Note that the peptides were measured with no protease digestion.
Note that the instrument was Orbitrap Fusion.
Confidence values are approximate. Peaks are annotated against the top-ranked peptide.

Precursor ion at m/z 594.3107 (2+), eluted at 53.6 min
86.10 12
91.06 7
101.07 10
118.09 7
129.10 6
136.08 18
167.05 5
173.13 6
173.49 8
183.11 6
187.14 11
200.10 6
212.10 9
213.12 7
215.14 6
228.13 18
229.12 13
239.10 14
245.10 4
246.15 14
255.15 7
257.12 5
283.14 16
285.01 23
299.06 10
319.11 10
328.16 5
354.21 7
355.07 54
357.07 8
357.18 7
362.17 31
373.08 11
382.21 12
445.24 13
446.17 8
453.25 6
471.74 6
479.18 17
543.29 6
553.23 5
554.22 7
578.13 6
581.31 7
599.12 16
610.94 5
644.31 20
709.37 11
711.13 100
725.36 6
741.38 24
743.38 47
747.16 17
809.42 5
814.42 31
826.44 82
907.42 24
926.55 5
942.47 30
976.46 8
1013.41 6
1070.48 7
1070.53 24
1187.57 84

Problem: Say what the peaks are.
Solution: immonium L/I = 86.10, immonium Q = 101.07, y1 = 118.09, a2 = 187.14, PGG internal = 212.10, b2 = 215.14, y2-H2O = 228.13, y2-NH3 = 229.12, y2 = 246.15, PGGA internal = 283.14, AQQ internal = 328.16, y3-NH3 = 357.18, b3 = 362.17, PGGAV internal = 382.21, y4 = 445.24, PGGAVA internal = 453.25, b7 = 644.31, b8-H2O = 725.36, b8 = 743.38, y9-NH3 = 809.42, b9 = 814.42, y9 = 826.44, b10 = 942.47, b11 = 1070.53

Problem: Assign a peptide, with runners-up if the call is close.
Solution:
  TLM(+15.99)PGGAVAQQV, probability 99%

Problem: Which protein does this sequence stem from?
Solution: Serum response factor (SRF, P11831), residues 344 to 355.